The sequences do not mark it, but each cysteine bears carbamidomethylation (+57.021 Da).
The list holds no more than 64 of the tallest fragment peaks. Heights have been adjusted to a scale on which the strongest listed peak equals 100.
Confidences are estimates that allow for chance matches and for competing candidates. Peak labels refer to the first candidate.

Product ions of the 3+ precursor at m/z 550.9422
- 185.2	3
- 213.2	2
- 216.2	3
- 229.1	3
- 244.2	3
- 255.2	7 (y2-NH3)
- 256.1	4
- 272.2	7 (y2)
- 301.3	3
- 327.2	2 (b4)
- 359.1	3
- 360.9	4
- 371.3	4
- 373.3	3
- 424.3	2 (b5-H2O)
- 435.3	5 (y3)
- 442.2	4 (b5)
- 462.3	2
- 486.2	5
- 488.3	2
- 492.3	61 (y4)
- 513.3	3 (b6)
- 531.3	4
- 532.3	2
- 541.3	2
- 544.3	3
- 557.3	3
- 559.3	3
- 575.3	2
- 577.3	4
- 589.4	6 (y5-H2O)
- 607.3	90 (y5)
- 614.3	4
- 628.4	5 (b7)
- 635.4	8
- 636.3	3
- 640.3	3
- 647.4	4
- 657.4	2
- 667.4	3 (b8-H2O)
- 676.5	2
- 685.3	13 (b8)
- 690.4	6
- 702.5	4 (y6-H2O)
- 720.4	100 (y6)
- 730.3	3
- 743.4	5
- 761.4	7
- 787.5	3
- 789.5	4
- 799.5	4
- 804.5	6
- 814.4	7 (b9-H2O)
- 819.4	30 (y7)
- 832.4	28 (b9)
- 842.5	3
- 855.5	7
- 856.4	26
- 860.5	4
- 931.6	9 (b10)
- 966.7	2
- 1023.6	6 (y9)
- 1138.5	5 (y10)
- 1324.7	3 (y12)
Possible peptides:
1. AALADADGFVLDGYPR, 0.99
Modifications: none
Chemical formula: C74H111N19O24
Calculated monoisotopic mass: 1649.8049 Da
Precursor error: -0.1 ppm
Explained intensity: 70%
Cleavages seen: 11 of 15
Residues whose order the peaks leave open: A1-A4, P15-R16

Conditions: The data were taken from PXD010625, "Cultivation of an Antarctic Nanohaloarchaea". Sample details: run type: fraction series; organism: Candidatus Nanohaloarchaeum antarcticus with Halorubrum lacusprofundi (enrichment co-culture); material: cells (whole cell protein extract); extract: SDS-PAGE gel slice, in-gel trypsin digest; fraction: gel slice below 52 kDa. Protein digestion was performed with trypsin. Analysis was carried out on Orbitrap Fusion Lumos. MS2 resolution: low (0.5 m/z tolerance).